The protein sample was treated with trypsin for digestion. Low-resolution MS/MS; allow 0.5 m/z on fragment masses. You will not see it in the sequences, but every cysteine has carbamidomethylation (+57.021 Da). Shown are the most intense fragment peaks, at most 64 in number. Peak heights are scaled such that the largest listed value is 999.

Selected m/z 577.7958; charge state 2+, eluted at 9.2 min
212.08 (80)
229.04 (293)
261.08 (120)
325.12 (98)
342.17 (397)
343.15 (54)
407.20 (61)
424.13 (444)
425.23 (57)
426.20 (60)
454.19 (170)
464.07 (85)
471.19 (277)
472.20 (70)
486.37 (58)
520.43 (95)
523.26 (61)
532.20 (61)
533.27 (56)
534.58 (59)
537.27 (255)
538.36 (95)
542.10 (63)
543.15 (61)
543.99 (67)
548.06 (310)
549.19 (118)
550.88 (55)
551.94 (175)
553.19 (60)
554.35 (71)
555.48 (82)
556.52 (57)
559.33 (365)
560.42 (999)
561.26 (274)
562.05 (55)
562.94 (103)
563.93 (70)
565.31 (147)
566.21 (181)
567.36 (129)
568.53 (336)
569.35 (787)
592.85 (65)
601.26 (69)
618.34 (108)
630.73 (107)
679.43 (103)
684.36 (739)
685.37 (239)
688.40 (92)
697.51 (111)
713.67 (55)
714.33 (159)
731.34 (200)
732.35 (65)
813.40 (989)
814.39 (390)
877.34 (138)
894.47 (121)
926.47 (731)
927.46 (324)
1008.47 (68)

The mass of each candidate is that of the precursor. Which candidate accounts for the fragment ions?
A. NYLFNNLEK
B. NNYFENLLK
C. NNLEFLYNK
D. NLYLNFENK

(C)

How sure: 99%
Peak annotations:
- 813.40: y6
- 684.36: y5
- 926.47: y7
- 424.13: y3
- 342.17: b3
- 814.39: y6 13C
- 568.53: precursor-H2O++
- 927.46: y7 13C
- 229.04: b2
- 471.19: b4
- 537.27: y4
- 685.37: y5 13C
- 731.34: b6
- 454.19: b4-NH3
- 714.33: b6-NH3
- 877.34: b7-NH3
- 894.47: b7
- 261.08: y2
- 618.34: b5
- 325.12: b3-NH3
- 538.36: y4 13C
- 212.08: b2-NH3
- 472.20: b4 13C
- 601.26: b5-NH3
- 1008.47: b8
- 732.35: b6 13C
- 425.23: y3 13C